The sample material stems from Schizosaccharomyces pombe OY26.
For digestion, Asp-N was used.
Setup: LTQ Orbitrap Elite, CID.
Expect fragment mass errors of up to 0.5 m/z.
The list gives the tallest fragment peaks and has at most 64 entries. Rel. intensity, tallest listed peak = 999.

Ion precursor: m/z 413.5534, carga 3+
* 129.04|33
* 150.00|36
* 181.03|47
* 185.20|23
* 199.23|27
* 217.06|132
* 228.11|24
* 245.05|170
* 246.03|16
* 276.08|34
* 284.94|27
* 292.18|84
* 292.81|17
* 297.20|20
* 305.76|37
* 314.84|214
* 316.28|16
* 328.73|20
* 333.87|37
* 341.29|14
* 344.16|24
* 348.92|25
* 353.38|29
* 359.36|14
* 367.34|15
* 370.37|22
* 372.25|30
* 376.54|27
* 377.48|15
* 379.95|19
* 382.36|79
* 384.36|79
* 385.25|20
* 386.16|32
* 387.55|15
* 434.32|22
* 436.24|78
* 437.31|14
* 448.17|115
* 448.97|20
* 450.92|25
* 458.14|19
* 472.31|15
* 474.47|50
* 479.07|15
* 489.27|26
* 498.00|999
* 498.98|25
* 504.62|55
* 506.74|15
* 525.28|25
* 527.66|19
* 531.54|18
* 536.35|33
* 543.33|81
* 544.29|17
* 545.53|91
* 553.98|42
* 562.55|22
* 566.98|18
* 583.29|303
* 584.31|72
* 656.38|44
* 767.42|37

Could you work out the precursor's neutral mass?
The calculation (m/z − 1.00728) × 3 returns 1237.638 Da.

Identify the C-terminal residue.
Methionine, written M.

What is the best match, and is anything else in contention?
DEVKAIFKSAM [99%]

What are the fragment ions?
150.00 -> y1, 436.24 -> y4, 583.29 -> y5, 292.18 -> y5^2, 767.42 -> y7, 384.36 -> y7^2, 448.17 -> y8^2, 498.00 -> y9^2, 245.05 -> b2, 344.16 -> b3, 543.33 -> b5, 656.38 -> b6, 545.53 -> b10^2, 525.28 -> b5-H2O, 217.06 -> a2, 437.31 -> y4 iso1, 544.29 -> b5 iso1, 584.31 -> y5 iso1

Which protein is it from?
Alcohol dehydrogenase 4 (adh4, Q09669), residues 412 to 422.

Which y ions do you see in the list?
y1, y4, y5, y7, y8 and y9.

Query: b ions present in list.
b2, b3, b5, b6 and b10.

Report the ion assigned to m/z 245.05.
Peak at m/z 245.05, assigned b2: the first 2 residues (DE), charge 1+.